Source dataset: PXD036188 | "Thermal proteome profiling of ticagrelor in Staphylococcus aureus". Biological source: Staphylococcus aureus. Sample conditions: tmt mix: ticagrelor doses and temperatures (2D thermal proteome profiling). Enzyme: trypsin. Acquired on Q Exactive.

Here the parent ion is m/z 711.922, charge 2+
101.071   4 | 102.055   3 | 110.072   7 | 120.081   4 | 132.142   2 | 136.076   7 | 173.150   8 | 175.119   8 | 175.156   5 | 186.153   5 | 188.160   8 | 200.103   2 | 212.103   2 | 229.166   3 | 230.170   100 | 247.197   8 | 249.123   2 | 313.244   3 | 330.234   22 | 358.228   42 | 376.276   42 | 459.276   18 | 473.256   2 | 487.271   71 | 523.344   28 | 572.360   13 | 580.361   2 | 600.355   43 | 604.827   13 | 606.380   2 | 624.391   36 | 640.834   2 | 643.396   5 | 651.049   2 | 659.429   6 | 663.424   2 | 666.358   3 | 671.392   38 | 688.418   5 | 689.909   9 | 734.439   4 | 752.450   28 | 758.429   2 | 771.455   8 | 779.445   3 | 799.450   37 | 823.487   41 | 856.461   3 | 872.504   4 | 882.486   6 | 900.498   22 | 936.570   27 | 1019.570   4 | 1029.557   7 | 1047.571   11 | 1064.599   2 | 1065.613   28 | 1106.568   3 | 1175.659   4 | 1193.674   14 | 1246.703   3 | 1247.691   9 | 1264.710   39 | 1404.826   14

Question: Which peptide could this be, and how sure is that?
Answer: [TMT6plex]-QELAQTFK[TMT6plex], probability 0.99

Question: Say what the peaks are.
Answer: 101.071 -> imm. Q | 102.055 -> imm. E | 120.081 -> imm. F | 200.103 -> int. AQ | 230.170 -> intact tag | 249.123 -> int. TF | 330.234 -> a1 | 358.228 -> b1 | 376.276 -> y1 | 459.276 -> a2 | 487.271 -> b2 | 523.344 -> y2 | 572.360 -> a3 | 600.355 -> b3 | 606.380 -> y3-H2O | 624.391 -> y3 | 643.396 -> a4 | 671.392 -> b4 | 734.439 -> y4-H2O | 752.450 -> y4 | 771.455 -> a5 | 799.450 -> b5 | 823.487 -> y5 | 872.504 -> a6 | 882.486 -> b6-H2O | 900.498 -> b6 | 936.570 -> y6 | 1019.570 -> a7 | 1029.557 -> b7-H2O | 1047.571 -> b7 | 1065.613 -> y7

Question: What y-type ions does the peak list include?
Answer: y1, y2, y3, y4, y5, y6 and y7.

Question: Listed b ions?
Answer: b1, b2, b3, b4, b5, b6 and b7.